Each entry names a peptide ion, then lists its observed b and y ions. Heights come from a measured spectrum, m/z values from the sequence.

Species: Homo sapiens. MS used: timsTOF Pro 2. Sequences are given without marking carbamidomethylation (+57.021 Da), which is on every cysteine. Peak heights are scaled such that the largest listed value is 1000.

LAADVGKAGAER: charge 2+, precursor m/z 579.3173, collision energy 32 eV
"304.162","226" <y2>
"371.193","637" <b4>
"375.199","126" <y3>
"432.220","237" <y4>
"470.261","109" <b5>
"503.257","567" <y5>
"527.282","146" <b6>
"631.352","91" <y6>
"655.377","107" <b7>
"688.374","1000" <y7>
"726.414","137" <b8>
"787.442","385" <y8>
"902.469","241" <y9>
"973.506","54" <y10>
"983.516","78" <b11>
"1044.543","159" <y11>

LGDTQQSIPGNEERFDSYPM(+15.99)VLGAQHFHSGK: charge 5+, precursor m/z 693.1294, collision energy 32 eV
"291.166","251" <y3>
"387.187","277" <b4>
"428.225","333" <y4>
"456.228","91" <y8(2+)>
"484.738","437" <y9(2+)>
"515.246","156" <b5>
"541.281","1000" <y10(2+)>
"575.294","281" <y5>
"590.815","381" <y11(2+)>
"643.305","320" <b6>
"664.332","303" <y12(2+)>
"712.353","212" <y6>
"712.859","515" <y13(2+)>
"730.337","281" <b7>
"763.366","316" <b14(2+)>
"836.900","346" <b15(2+)>
"840.411","212" <y7>
"843.421","428" <b8>
"894.413","195" <b16(2+)>
"895.420","307" <y16(2+)>
"968.470","225" <y9>
"997.495","342" <b10>
"1081.554","303" <y10>
"1180.622","151" <y11>

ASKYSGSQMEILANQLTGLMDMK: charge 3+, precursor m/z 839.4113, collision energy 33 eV
"278.153","168" <y2>
"287.171","84" <b3>
"393.180","325" <y3>
"398.191","225" <y7(2+)>
"405.193","209" <b8(2+)>
"450.235","201" <b4>
"470.713","268" <b9(2+)>
"518.762","206" <y9(2+)>
"524.221","729" <y4>
"535.235","686" <b10(2+)>
"537.267","173" <b5>
"575.783","203" <y10(2+)>
"591.777","417" <b11(2+)>
"594.288","152" <b6>
"611.302","301" <y11(2+)>
"637.305","135" <y5>
"648.319","417" <b12(2+)>
"667.844","173" <y12(2+)>
"681.320","222" <b7>
"683.837","198" <b13(2+)>
"694.326","355" <y6>
"724.386","173" <y13(2+)>
"740.859","442" <b14(2+)>
"795.374","1000" <y7>
"804.888","230" <b15(2+)>
"809.379","135" <b8>
"861.430","219" <b16(2+)>
"908.458","420" <y8>
"911.954","171" <b17(2+)>
"918.457","173" <y16(2+)>
"940.419","285" <b9>
"940.465","249" <b18(2+)>
"997.007","165" <b19(2+)>
"1036.517","225" <y9>
"1062.527","35" <b20(2+)>
"1069.462","187" <b10>
"1120.040","133" <b21(2+)>
"1150.559","211" <y10>
"1179.579","187" <y21(2+)>
"1182.546","98" <b11>
"1185.561","149" <b22(2+)>
"1221.597","163" <y11>
"1295.630","133" <b12>
"1334.681","70" <y12>
"1366.667","73" <b13>

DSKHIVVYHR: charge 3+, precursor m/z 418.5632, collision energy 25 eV
"287.658","277" <y4(2+)>
"312.178","326" <y2>
"331.161","187" <b3>
"468.220","146" <b4>
"475.241","294" <y3>
"569.828","224" <y9(2+)>
"574.310","1000" <y4>
"581.304","245" <b5>
"673.378","204" <y5>
"680.373","134" <b6>
"786.462","184" <y6>
"923.521","224" <y7>